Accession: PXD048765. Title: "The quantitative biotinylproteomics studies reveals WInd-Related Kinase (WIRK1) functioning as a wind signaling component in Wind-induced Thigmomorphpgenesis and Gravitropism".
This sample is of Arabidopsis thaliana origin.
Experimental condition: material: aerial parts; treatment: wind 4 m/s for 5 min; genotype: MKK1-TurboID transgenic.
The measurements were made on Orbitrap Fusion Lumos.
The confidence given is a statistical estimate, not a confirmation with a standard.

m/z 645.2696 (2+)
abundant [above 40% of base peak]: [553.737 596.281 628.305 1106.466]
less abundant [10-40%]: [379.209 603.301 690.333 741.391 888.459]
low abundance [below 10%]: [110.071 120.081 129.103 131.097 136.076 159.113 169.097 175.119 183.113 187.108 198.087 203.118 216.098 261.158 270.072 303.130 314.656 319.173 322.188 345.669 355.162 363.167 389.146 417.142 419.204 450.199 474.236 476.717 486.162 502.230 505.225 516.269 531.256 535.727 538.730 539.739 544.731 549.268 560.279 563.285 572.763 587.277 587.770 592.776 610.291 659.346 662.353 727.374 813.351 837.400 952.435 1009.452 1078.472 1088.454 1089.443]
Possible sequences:
#1 IS(+79.97)GDFSSHGFR (almost certain, 99%)
Mods: phosphorylation on S2
Calculated mass: 1288.5238 Da
Error: +0.7 ppm
Identified fragments: y1 175.119 | y2 322.188 | y3 379.209 | y4 516.269 | y5 603.301 | y6 690.333 | y6++ 345.669 | y7 837.400 | y7++ 419.204 | y8 952.435 | y8++ 476.717 | y9 1009.452 | y9++ 505.225 | y10-H3PO4 1078.472 | y10-H3PO4++ 539.739 | b2-H3PO4 183.113 | b4-H3PO4 355.162 | b5-H3PO4 502.230 | b8-H3PO4 813.351 | p-H3PO4++ 596.281 | Imm-H 110.071 | Imm-F 120.081